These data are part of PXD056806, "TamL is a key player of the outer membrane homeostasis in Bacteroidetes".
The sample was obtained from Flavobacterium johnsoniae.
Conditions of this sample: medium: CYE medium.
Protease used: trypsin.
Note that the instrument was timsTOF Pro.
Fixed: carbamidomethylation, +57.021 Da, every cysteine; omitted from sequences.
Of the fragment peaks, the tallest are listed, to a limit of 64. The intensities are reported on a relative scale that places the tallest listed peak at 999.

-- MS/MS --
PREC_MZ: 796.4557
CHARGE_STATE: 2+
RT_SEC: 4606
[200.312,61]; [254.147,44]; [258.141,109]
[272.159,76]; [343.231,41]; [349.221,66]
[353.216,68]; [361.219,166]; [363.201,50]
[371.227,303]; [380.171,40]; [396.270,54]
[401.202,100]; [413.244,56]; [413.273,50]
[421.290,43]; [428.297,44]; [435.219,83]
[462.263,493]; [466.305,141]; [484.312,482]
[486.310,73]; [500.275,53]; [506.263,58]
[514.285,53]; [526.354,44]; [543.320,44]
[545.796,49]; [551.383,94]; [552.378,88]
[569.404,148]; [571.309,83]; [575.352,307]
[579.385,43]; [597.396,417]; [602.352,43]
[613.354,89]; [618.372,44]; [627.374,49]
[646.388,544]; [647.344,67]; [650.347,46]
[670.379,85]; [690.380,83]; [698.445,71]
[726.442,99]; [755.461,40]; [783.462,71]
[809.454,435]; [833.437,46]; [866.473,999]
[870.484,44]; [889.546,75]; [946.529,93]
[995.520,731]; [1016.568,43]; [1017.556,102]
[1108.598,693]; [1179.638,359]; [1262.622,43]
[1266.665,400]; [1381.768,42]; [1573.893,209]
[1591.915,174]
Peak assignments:
361.219 y3
462.263 y4
575.352 y5
646.388 y6
809.454 y7
866.473 y8
995.520 y9
1108.598 y10
1179.638 y11
1266.665 y12
690.380 y13(2+)
413.273 b4
484.312 b5
597.396 b6
726.442 b7
783.462 b8
946.529 b9
1017.556 b10
545.796 y10-H2O(2+)
466.305 b5-H2O
579.385 b6-H2O
569.404 a6
698.445 a7
755.461 a8
1591.915 parent
272.159 internal LSA
401.202 internal SALE
ID: VLLSALEGYAITSVR (prob. 99%)
PTMs: none; Error: -0.8 ppm; Intensity explained: 74%; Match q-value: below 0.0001; Organism: Flavobacterium johnsoniae